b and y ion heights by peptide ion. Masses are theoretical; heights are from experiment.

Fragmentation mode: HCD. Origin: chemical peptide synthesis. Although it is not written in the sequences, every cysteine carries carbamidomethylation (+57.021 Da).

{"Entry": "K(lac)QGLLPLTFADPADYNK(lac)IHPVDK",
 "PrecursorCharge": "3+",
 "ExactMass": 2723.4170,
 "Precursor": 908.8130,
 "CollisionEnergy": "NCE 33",
 "peak_list": [[147.113, 9, "y1"], [262.140, 30, "y2"], [329.182, 58, "b2"], [355.216, 4, "b6++"], [361.208, 7, "y3"], [386.203, 53, "b3"], [458.261, 100, "y4"], [462.282, 3, "b8++"], [499.287, 48, "b4"], [593.317, 2, "y9++"], [595.320, 42, "y5"], [612.372, 44, "b5"], [650.830, 3, "y10++"], [686.349, 2, "y11++"], [708.404, 13, "y6"], [709.424, 7, "b6"], [734.875, 34, "y12++"], [792.389, 3, "y13++"], [822.508, 11, "b7"], [901.441, 2, "y15++"], [908.520, 12, "y7"], [908.959, 4, "b16++"], [923.556, 10, "b8"], [951.965, 5, "y16++"], [1009.017, 2, "b17++"], [1022.563, 16, "y8"], [1057.034, 19, "y18++"], [1113.576, 3, "y19++"], [1185.626, 24, "y9"], [1256.688, 5, "b11"], [1300.653, 22, "y10"], [1468.743, 89, "y12"], [1583.770, 22, "y13"], [1654.807, 16, "y14"], [1801.875, 7, "y15"], [1902.923, 4, "y16"]]}

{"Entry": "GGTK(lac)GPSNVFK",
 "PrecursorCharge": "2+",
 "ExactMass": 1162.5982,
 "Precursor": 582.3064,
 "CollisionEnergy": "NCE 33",
 "peak_list": [[115.050, 1, "b2"], [147.113, 24, "y1"], [216.098, 4, "b3"], [294.181, 18, "y2"], [346.192, 1, "y6++"], [393.250, 4, "y3"], [416.214, 2, "b4"], [473.235, 2, "b5"], [474.761, 12, "y8++"], [507.293, 4, "y4"], [525.285, 2, "y9++"], [594.325, 3, "y5"], [691.377, 35, "y6"], [748.399, 100, "y7"], [870.432, 1, "b9"], [948.515, 18, "y8"], [1017.500, 6, "b10"], [1049.563, 2, "y9"]]}

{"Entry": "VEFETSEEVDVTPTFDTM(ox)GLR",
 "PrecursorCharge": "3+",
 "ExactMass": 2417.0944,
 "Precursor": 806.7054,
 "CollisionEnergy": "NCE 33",
 "peak_list": [[175.119, 33, "y1"], [229.118, 63, "b2"], [345.224, 5, "y3"], [376.187, 14, "b3"], [492.260, 6, "y4"], [505.229, 8, "b4"], [527.255, 43, "y9++"], [577.779, 6, "y10++"], [593.308, 19, "y5"], [606.277, 7, "b5"], [708.334, 23, "y6"], [798.882, 10, "y14++"], [822.352, 14, "b7"], [855.403, 39, "y7"], [951.394, 25, "b8"], [956.451, 39, "y8"], [957.443, 12, "y17++"], [1053.503, 100, "y9"], [1154.551, 24, "y10"], [1165.490, 18, "b10"]]}

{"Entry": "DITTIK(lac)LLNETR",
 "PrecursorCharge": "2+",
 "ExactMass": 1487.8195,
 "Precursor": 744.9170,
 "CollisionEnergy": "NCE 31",
 "peak_list": [[175.119, 31, "y1"], [229.118, 21, "b2"], [276.167, 16, "y2"], [330.166, 12, "b3"], [405.209, 1, "y3"], [431.214, 3, "b4"], [519.252, 13, "y4"], [544.298, 3, "b5"], [632.336, 20, "y5"], [657.861, 1, "b11++"], [745.420, 100, "y6"], [857.498, 2, "b7"], [945.536, 27, "y7"], [1058.620, 9, "y8"], [1159.668, 9, "y9"], [1213.667, 1, "b10"], [1260.716, 7, "y10"]]}

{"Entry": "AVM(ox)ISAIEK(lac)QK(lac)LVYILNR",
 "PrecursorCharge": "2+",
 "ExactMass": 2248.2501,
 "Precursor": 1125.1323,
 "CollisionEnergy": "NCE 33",
 "peak_list": [[171.113, 21, "b2"], [175.119, 100, "y1"], [289.162, 15, "y2"], [318.148, 57, "b3"], [402.246, 27, "y3"], [431.232, 15, "b4"], [515.330, 29, "y4"], [589.301, 15, "b6"], [678.393, 43, "y5"], [777.462, 22, "y6"], [890.546, 17, "y7"], [1090.662, 13, "y8"], [1547.879, 34, "y11"], [1660.963, 13, "y12"]]}

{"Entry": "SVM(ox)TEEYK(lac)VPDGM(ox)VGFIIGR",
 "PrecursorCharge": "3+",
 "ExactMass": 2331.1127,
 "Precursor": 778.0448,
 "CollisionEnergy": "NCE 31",
 "peak_list": [[175.119, 100, "y1"], [187.108, 21, "b2"], [232.140, 13, "y2"], [334.143, 14, "b3"], [458.309, 14, "y4"], [483.266, 37, "y9++"], [528.731, 10, "b8++"], [564.233, 17, "b5"], [589.305, 68, "y11++"], [605.377, 7, "y5"], [638.840, 3, "y12++"], [662.398, 14, "y6"], [693.276, 9, "b6"], [761.467, 24, "y7"], [856.339, 26, "b7"], [949.472, 11, "y16++"], [965.524, 19, "y9"], [1079.508, 11, "b19++"], [1080.551, 5, "y10"], [1123.048, 9, "y19++"], [1155.524, 3, "b9"], [1177.603, 13, "y11"], [1276.672, 2, "y12"]]}

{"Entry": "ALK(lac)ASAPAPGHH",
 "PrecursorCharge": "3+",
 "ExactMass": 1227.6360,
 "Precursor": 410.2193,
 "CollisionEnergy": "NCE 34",
 "peak_list": [[156.077, 81, "y1"], [185.128, 8, "b2"], [224.109, 26, "y4++"], [272.160, 20, "b5++"], [293.136, 15, "y2"], [307.679, 7, "b6++"], [308.154, 8, "y6++"], [350.157, 20, "y3"], [385.245, 45, "b3"], [447.210, 100, "y4"], [456.282, 13, "b4"], [518.247, 16, "y5"], [543.314, 10, "b5"], [614.351, 16, "b6"], [615.300, 11, "y6"]]}

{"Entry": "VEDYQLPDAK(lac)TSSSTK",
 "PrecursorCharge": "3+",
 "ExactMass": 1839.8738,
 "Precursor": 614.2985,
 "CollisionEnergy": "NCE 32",
 "peak_list": [[147.113, 50, "y1"], [229.118, 88, "b2"], [248.160, 6, "y2"], [335.193, 15, "y3"], [344.145, 58, "b3"], [405.714, 2, "y7++"], [422.225, 21, "y4"], [507.209, 15, "b4"], [509.257, 47, "y5"], [547.272, 100, "y10++"], [603.814, 16, "y11++"], [610.304, 94, "y6"], [635.267, 13, "b5"], [667.844, 2, "y12++"], [748.351, 19, "b6"], [810.420, 36, "y7"], [881.457, 16, "y8"], [996.484, 36, "y9"], [1093.537, 74, "y10"], [1206.621, 10, "y11"]]}

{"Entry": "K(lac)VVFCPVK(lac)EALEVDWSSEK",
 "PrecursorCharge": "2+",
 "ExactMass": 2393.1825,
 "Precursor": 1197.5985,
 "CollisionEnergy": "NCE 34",
 "peak_list": [[147.113, 13, "y1"], [300.192, 100, "b2"], [363.187, 17, "y3"], [399.260, 77, "b3"], [450.219, 16, "y4"], [546.329, 9, "b4"], [636.299, 43, "y5"], [751.326, 33, "y6"], [844.923, 11, "y14++"], [850.394, 35, "y7"], [979.437, 22, "y8"], [1092.521, 35, "y9"], [1163.558, 30, "y10"], [1292.600, 21, "y11"], [1415.760, 16, "b11"], [1492.717, 27, "y12"], [1688.838, 48, "y14"]]}

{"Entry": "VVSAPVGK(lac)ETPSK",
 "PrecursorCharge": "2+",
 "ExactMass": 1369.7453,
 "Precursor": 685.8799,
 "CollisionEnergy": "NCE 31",
 "peak_list": [[147.113, 10, "y1"], [199.144, 76, "b2"], [234.145, 3, "y2"], [286.176, 23, "b3"], [331.198, 18, "y3"], [432.245, 12, "y4"], [454.266, 7, "b5"], [507.777, 100, "y9++"], [543.295, 16, "y10++"], [553.334, 1, "b6"], [561.288, 9, "y5"], [610.356, 2, "b7"], [636.346, 2, "y12++"], [761.404, 9, "y6"], [810.472, 1, "b8"], [818.425, 34, "y7"], [917.494, 6, "y8"], [939.515, 1, "b9"], [1014.547, 95, "y9"], [1040.562, 1, "b10"], [1085.584, 11, "y10"], [1172.616, 65, "y11"], [1271.684, 5, "y12"]]}

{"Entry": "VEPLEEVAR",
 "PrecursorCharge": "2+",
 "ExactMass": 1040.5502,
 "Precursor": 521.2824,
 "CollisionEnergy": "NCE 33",
 "peak_list": [[175.119, 35, "y1"], [229.118, 21, "b2"], [246.156, 20, "y2"], [345.224, 7, "y3"], [407.227, 74, "y7++"], [474.267, 18, "y4"], [603.310, 67, "y5"], [716.394, 42, "y6"], [813.446, 100, "y7"]]}

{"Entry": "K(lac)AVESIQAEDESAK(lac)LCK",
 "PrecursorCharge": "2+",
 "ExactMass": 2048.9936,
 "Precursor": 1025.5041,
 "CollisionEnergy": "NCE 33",
 "peak_list": [[147.113, 18, "y1"], [272.160, 74, "b2"], [371.229, 100, "b3"], [500.271, 37, "b4"], [511.745, 24, "y8++"]]}